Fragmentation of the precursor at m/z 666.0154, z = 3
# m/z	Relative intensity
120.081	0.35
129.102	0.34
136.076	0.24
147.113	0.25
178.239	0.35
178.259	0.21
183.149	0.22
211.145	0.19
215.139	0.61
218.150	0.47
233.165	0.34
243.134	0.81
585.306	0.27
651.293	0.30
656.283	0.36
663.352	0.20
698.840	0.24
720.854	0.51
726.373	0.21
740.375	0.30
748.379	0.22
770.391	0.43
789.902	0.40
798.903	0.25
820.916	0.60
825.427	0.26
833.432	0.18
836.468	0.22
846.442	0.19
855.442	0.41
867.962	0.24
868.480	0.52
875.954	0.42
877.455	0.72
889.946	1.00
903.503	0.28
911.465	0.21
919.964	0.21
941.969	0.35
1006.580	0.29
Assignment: IELTVGGSAGVTGTVVVAEAK with a calcium ion in place of two protons (+37.947 Da); the site is not settled
Posterior probability: 0.40
Neutral mass: 1995.024 Da
Annotated peaks: 243.13 (b(2)) | 877.46 (y(19)(2+)) | 215.14 (a(2)) | 820.92 (y(18)(2+)) | 720.85 (y(16)(2+)) | 218.15 (y(2)) | 770.39 (y(17)(2+)) | 941.97 (y(20)(2+)) | 129.10 (y(1)-18) | 585.31 (y(19)(3+)) | 147.11 (y(1))

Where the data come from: Species of origin: Moorella thermoacetica ATCC 39073. Sample details: strain: ATCC 39073. Proteins were subjected to digestion with trypsin. MS instrument: Orbitrap Fusion Lumos | fragmentation: HCD.